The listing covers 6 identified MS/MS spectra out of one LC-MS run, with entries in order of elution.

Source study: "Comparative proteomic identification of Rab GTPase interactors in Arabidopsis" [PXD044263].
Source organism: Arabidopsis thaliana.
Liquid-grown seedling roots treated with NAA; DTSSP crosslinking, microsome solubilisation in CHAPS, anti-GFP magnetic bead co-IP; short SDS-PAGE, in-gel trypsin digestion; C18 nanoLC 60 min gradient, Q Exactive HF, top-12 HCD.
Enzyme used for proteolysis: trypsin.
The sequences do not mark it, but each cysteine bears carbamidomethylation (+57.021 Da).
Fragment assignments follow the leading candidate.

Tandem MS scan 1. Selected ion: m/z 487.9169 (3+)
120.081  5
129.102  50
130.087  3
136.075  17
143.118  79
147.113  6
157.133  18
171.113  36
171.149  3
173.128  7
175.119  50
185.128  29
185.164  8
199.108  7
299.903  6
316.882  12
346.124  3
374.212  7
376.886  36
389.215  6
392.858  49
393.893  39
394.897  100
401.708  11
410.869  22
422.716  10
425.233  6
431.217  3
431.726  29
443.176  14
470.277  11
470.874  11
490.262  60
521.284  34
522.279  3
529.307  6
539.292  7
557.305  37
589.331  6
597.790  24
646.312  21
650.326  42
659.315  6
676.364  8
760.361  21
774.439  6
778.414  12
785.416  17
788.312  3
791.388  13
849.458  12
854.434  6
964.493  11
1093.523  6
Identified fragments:
120.08,imm. F
143.12,a2
171.11,b2
175.12,y1
346.12,internal-TED
374.21,y3
425.23,y7++
431.22,y11+++
443.18,internal-PTED
521.28,y4
597.79,y10++
646.31,y11++
650.33,y5
778.41,y6
849.46,y7
964.49,y8
1093.52,y9
Peptide call: AVPTEDAKEFAQR
ID confidence: 99%
Modifications: none
Bonds covered: 10 of 12
Order taken from the database: A1-V2, A11-Q12

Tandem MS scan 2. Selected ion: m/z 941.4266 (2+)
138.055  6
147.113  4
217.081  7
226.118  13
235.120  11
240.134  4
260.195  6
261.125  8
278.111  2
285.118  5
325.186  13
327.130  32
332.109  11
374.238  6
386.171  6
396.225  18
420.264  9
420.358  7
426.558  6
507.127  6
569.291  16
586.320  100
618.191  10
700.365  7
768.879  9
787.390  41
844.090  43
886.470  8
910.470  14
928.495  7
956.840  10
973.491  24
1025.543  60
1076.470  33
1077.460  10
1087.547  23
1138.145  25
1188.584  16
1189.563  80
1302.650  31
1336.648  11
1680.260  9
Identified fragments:
147.11,y1
260.20,y2
285.12,b4-H2O
327.13,internal-NPD
332.11,internal-SED
374.24,y3
569.29,y5-NH3
586.32,y5
700.37,y6
787.39,y7
886.47,y8
973.49,y9
1077.46,b11-H2O
1087.55,y10
1188.58,y11
Peptide call: AGSSEDFTNSVSNPDNIK
ID confidence: 99%
Modifications: none
Bonds covered: 10 of 17
Order taken from the database: A1-F7, P14-D15

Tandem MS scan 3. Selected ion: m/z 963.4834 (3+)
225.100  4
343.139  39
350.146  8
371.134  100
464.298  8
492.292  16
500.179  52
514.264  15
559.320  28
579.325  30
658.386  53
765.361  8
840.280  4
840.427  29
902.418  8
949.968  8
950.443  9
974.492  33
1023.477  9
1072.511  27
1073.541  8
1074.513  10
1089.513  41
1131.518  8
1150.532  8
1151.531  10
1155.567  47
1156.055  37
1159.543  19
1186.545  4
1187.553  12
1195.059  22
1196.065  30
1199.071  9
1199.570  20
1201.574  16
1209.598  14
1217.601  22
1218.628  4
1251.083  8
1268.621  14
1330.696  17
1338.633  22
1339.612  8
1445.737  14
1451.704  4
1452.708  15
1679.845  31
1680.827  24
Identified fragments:
225.10,internal-HS
350.15,internal-PHD
464.30,a5
492.29,b5
559.32,y5
579.33,b6
658.39,y6
840.43,y15++
974.49,y9
1072.51,y10-NH3
1089.51,y10
1155.57,y20++
1199.07,y21++
1199.57,y21++ 13C
1209.60,b11
1217.60,y11
1330.70,y12
1445.74,y13
1679.85,y15
Peptide call: IGIAHSPAWFEPHDLKDSNDVPTVSR
ID confidence: 90%
Modifications: none
Bonds covered: 10 of 25
Order taken from the database: I1-H5, P7-E11, P12-H13, S18-D20, P22-R26

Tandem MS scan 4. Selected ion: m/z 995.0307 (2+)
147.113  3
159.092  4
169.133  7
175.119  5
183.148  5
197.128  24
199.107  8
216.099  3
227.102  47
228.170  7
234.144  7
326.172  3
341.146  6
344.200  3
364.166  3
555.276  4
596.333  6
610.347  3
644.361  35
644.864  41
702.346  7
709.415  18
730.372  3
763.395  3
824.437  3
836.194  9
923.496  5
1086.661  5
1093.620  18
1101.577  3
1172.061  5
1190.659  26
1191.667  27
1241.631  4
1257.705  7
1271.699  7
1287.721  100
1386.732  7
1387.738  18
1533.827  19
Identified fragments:
169.13,internal-PV-CO
175.12,y1
197.13,internal-PV
341.15,b4-H2O
555.28,b6
610.35,y5
644.36,y12++
644.86,y12++ 13C
702.35,b7
709.42,y6
824.44,y7
923.50,y8
1093.62,y10
1190.66,y11
1191.67,y11 13C
1287.72,y12
1533.83,y14
Peptide call: AATDPVFPPGIVDVHGIQR
ID confidence: 99%
Modifications: none
Bonds covered: 10 of 18
Order taken from the database: A1-P5, G10-I11, H15-Q18

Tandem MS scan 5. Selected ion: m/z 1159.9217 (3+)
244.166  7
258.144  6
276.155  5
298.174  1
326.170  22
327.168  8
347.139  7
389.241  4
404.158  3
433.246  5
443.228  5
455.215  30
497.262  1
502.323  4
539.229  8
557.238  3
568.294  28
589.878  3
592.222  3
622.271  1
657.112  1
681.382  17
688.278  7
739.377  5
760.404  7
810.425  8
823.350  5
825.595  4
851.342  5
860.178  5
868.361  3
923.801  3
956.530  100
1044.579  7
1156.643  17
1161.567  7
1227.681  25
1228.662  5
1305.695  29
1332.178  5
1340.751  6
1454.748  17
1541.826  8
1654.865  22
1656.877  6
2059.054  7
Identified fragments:
258.14,y2-H2O
276.16,y2
298.17,internal-SIP
326.17,internal-PVE
327.17,internal-PSAA
347.14,internal-TNM
389.24,y3
404.16,internal-MGTN
455.22,internal-PVEE
502.32,y4
557.24,b6-NH3
568.29,internal-PVEEL
681.38,internal-PVEELI
688.28,b7-NH3
760.40,y6
851.34,b8-NH3
868.36,b8
956.53,y8
1156.64,y10
1161.57,b23++
1227.68,y11
1305.70,y25++
1340.75,y12
1541.83,y14
1656.88,y15
Peptide call: LGMGTNMYPSAALLGTDKDSNIASIPVEELIEK
ID confidence: 90%
Modifications: none
Bonds covered: 11 of 32
Order taken from the database: L1-Y8, P9-K18, S20-N21, S24-I25, P26-V27, E32-K33

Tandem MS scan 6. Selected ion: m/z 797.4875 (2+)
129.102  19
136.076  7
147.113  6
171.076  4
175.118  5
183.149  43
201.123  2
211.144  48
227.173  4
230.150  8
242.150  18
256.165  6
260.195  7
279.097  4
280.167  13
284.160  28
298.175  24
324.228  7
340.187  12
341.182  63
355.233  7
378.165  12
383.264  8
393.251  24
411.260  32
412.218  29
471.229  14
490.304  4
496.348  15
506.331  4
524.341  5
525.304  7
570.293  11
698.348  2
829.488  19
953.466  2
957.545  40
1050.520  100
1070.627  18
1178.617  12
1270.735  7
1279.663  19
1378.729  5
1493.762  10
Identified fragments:
129.10,y1-H2O
147.11,y1
183.15,a2
211.14,b2
242.15,internal-IGA
260.20,y2
280.17,internal-PLS-H2O
298.18,internal-PLS
324.23,b3
340.19,internal-PLE
355.23,internal-LIGA
383.26,a4
393.25,b4-H2O
411.26,b4
471.23,internal-PLEM
490.30,y4
496.35,a5
506.33,b5-H2O
524.34,b5
570.29,internal-PLEMV
829.49,y7
957.55,y9
1070.63,y10
1270.74,y12
Peptide call: LPLSLIGAPLEMVLK
ID confidence: 99%
Modifications: none
Bonds covered: 9 of 14
Order taken from the database: L1-P2, G7-A8, P9-E11, M12-V13